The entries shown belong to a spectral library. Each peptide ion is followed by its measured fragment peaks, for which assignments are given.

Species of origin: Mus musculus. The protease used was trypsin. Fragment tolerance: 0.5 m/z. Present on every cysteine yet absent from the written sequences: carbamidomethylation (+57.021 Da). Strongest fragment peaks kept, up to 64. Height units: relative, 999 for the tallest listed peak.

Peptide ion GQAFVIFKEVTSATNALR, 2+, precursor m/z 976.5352
492.15 137
574.24 244 (y5)
622.16 232
628.39 175 (y6-NH3)
645.89 226
681.09 128
701.35 134
732.35 153 (y7)
733.62 245
736.37 179
737.37 198
746.58 128
756.98 147
799.91 241
833.53 354 (y8)
834.41 318
836.05 195
851.50 872
854.57 174
863.66 183
880.03 250
884.84 130
890.76 172
902.75 135
908.57 240
909.42 181
915.14 184
918.07 278
931.42 388
932.47 357 (y9)
933.60 195 (y9 M+1)
935.11 141
936.18 136
939.28 207
944.20 198
945.14 313
946.03 150
1043.54 273 (y10-H2O)
1044.66 218 (y10-H2O M+1)
1050.65 170
1061.69 991 (y10)
1102.07 176
1103.53 233
1108.88 246
1117.58 202
1119.54 254 (b10)
1130.23 155
1189.65 740 (y11)
1207.61 919
1208.49 160
1235.09 132
1243.20 155
1278.73 493
1279.55 165
1319.96 287
1336.85 999 (y12)
1373.16 147
1392.87 205
1449.75 557 (y13)
1451.00 135
1452.12 155
1478.56 272
1549.22 129
1560.46 195
Conf.: confident, 99%